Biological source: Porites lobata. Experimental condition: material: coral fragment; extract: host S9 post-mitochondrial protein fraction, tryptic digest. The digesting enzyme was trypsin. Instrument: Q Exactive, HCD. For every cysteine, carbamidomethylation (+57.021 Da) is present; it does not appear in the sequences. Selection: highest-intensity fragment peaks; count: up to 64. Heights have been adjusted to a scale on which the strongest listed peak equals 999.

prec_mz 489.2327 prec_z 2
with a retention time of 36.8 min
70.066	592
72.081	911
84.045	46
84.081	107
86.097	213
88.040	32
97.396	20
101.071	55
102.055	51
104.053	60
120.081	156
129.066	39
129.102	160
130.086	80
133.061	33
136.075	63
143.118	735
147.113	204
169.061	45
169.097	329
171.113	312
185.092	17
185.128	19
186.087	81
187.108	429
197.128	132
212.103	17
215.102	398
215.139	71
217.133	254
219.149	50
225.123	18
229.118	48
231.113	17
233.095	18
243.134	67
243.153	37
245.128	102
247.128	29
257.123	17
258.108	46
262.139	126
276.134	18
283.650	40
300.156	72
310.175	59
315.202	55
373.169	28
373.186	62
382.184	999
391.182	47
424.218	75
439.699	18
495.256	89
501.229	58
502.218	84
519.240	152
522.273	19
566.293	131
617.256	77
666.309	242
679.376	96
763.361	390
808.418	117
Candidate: VDPFQEDK (prob. 0.99)
Modified residues: none
Elemental formula: C43H64N10O16
Error: +0.7 ppm
Share of listed intensity explained: 65%
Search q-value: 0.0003
Species: Porites lobata
Residues whose order the peaks leave open: none
Identified fragments: 70.07 (imm(P)); 72.08 (imm(V)); 84.05 (imm(E-H2O)); 84.08 (imm(K-NH3)); 88.04 (imm(D)); 101.07 (imm(Q)); 102.06 (imm(E)); 120.08 (imm(F)); 129.10 (y1-H2O); 130.09 (y1-NH3); 147.11 (y1); 187.11 (a2); 215.10 (b2); 217.13 (internal PF-CO); 245.13 (internal PF); 258.11 (internal QE); 262.14 (y2); 276.13 (internal FQ); 373.17 (y3-H2O); 373.19 (internal PFQ); 382.18 (y6²⁺); 391.18 (y3); 439.70 (y7²⁺); 501.23 (y4-H2O); 502.22 (y4-NH3); 519.24 (y4); 617.26 (internal PFQED); 666.31 (y5); 763.36 (y6)
Probable co-eluting peptide: AVELAANYK (2+, m/z 489.77): 171.11 (b2); 300.16 (b3); 310.18 (y2); 424.22 (y3); 495.26 (y4); 566.29 (y5); 679.38 (y6); 808.42 (y7)